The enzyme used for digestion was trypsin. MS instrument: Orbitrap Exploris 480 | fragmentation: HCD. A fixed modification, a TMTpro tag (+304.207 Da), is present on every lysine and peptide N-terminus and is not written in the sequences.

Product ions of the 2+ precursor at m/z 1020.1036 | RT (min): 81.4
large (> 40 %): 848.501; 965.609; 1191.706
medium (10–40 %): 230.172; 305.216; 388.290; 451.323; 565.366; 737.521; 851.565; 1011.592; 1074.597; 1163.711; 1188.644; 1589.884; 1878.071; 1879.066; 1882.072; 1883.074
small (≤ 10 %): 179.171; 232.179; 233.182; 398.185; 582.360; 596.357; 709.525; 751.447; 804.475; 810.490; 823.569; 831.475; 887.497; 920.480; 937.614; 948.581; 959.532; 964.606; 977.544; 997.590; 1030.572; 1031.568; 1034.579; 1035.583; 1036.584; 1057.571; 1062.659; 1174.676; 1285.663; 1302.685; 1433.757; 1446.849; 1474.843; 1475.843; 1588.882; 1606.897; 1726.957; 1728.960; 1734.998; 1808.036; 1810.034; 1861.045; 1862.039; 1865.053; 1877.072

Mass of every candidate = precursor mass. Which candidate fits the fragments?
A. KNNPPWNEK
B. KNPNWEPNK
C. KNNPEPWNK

KNNPEPWNK (C). The b and y ions that match come to 10 for A, 10 for B and 16 for C.

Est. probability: 99%
Peak assignments:
848.501 → y4
965.609 → b3
1191.706 → b5
1074.597 → y6
737.521 → b1
565.366 → y2
451.323 → y1
305.216 → cleaved tag
851.565 → b2
1163.711 → a5
1011.592 → parent-NH3 2+
1589.884 → b8 isotope
1188.644 → y7
937.614 → a3
1302.685 → y8
596.357 → b5 2+
709.525 → a1
1588.882 → b8
1446.849 → a7
751.447 → y3
1062.659 → b4
1475.843 → b7 isotope
1174.676 → b5-NH3
1474.843 → b7
977.544 → y5
831.475 → y4-NH3
1057.571 → y6-NH3
948.581 → b3-NH3
823.569 → a2
959.532 → y5-H2O
398.185 → PWN internal
1285.663 → y8-NH3